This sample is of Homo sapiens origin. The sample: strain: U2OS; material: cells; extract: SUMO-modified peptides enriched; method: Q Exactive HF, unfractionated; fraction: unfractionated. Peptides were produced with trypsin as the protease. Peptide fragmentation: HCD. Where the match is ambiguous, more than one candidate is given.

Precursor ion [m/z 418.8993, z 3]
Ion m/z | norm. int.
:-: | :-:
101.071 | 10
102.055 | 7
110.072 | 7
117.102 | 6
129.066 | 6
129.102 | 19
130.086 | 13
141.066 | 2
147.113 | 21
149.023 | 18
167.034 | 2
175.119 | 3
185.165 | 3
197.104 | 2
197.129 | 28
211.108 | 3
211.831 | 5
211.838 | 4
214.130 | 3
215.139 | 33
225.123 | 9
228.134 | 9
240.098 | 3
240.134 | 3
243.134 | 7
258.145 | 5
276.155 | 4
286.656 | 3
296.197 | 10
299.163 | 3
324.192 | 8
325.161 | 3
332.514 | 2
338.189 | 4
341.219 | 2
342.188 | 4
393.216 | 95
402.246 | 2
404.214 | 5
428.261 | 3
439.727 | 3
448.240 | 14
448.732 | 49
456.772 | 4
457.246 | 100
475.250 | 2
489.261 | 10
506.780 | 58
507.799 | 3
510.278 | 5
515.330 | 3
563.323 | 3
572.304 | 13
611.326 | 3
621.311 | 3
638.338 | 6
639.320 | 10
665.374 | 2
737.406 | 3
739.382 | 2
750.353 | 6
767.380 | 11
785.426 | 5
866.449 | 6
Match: ELVQGRPAGAEK (99%)
Elemental formula: C53H91N17O18; Theoretical neutral mass: 1253.6728 Da; Mass error: +2.6 ppm; Explained intensity: 73%; Bonds covered: 9 of 11; From protein: Zinc finger protein 629 (ZNF629, Q9UEG4); Position in protein: 137-148; Species: Homo sapiens
Matched peaks: 101.071 is imm. Q, 102.055 is a(1), 129.066 is internal AG, 129.102 is y(1)-H2O, 130.086 is y(1)-NH3, 147.113 is y(1), 214.130 is internal GR, 215.139 is a(2), 225.123 is b(2)-H2O, 228.134 is internal VQ, 243.134 is b(2), 258.145 is y(2)-H2O, 276.155 is y(2), 286.656 is y(6)++, 324.192 is b(3)-H2O, 338.189 is y(10)+++, 341.219 is internal LVQ, 342.188 is internal QGR, 393.216 is y(8)++, 404.214 is y(4), 448.240 is y(9)-H2O++, 448.732 is y(9)-NH3++, 457.246 is y(9)++, 475.250 is y(5), 506.780 is y(10)++, 563.323 is y(11)++, 572.304 is y(6), 665.374 is b(6)-H2O, 785.426 is y(8)